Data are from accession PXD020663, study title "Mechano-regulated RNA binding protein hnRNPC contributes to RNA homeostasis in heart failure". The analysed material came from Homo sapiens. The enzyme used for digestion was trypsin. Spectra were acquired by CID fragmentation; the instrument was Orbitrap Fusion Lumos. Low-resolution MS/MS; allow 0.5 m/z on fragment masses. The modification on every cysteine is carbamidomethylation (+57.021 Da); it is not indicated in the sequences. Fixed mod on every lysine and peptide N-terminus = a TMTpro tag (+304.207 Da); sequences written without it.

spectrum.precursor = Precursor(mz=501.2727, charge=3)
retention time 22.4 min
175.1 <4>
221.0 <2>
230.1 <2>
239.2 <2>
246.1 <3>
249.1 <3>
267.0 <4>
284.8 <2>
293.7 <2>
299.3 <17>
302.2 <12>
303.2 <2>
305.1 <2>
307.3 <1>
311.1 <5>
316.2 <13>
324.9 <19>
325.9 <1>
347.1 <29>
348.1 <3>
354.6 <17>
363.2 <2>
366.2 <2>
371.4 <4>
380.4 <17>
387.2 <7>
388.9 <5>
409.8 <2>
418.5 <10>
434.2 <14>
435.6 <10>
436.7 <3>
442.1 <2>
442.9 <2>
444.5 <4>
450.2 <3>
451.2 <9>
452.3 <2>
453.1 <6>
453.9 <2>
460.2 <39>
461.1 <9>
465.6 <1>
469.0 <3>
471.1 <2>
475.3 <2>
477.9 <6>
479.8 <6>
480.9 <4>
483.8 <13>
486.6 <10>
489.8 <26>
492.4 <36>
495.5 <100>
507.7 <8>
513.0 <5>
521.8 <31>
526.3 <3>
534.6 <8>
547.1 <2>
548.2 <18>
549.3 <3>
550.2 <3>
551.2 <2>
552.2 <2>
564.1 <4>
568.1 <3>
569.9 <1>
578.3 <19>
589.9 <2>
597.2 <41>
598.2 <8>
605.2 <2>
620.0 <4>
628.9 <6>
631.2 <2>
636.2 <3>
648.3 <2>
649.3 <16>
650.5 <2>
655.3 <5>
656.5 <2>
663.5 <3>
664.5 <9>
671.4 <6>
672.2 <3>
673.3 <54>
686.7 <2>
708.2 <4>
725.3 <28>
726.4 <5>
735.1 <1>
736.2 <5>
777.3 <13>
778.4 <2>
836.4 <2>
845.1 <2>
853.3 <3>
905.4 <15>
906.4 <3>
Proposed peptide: ENTQQHITAR (0.99)
Modifications: only the fixed ones | Elemental formula: C56[13C]7H105N19[15N]2O21 | Monoisotopic mass: 1500.7969 Da | From protein: Cathepsin G (CTSG, P08311) | Protein's organism: Homo sapiens | Neutral mass: 1500.796 Da
Fragment ions: y1 (175.1); y2 (246.1); y3 (347.1); y4 (460.2); y5 (597.2); y5 2+ (299.3); y6 (725.3); y7 (853.3); y8 2+ (477.9); b1 (434.2); b2 (548.2); b3 (649.3); b4 (777.3); b5 (905.4); b5 2+ (453.1); b6 2+ (521.8); b7 2+ (578.3); b9 2+ (664.5); y6-NH3 2+ or y6-H2O 2+ (354.6); precursor-H2O 3+ (495.5); y4 iso1 (461.1); b2 iso1 (549.3); y5 iso1 (598.2); y6 iso1 (726.4); b4 iso1 (778.4); b5 iso1 (906.4)